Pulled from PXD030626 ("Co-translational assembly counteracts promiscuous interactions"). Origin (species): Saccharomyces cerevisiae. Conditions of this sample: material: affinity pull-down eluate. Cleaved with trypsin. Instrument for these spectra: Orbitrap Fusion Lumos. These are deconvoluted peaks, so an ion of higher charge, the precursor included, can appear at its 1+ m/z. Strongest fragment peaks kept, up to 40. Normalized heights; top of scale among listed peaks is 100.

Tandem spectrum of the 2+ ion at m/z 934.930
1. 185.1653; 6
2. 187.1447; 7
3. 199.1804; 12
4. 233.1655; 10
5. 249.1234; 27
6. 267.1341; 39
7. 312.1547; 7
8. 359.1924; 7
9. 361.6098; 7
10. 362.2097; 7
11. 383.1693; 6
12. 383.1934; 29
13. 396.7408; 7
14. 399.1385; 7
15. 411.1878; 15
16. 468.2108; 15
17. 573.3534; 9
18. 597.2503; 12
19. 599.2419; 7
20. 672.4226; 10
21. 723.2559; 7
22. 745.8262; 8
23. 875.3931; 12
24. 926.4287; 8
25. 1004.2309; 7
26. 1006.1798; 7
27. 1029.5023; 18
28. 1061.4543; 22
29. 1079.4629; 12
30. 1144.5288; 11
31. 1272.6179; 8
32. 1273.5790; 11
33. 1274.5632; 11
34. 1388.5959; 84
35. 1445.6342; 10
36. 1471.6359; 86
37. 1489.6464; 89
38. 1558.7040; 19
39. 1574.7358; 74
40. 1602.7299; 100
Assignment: [-17.0265]-QADIGEYLRDEDTLFT (99%)
Formula: C82H121N19O31
Theoretical neutral mass: 1867.8476 Da
Intensity explained: 74%
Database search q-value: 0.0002
Source protein: 60S ribosome subunit biogenesis protein NIP7 (NIP7, Q08962)
Protein positions: 166-181
Labelled peaks:
mz,ion
249.12,y2-H2O
267.13,y2
362.21,y3-H2O
383.19,a4
411.19,b4
468.21,b5
597.25,b6
1029.50,b9
1144.53,b10
1272.62,y10
1273.58,b11
1388.60,b12
1471.64,b13-H2O
1489.65,b13
1574.74,a14
1602.73,b14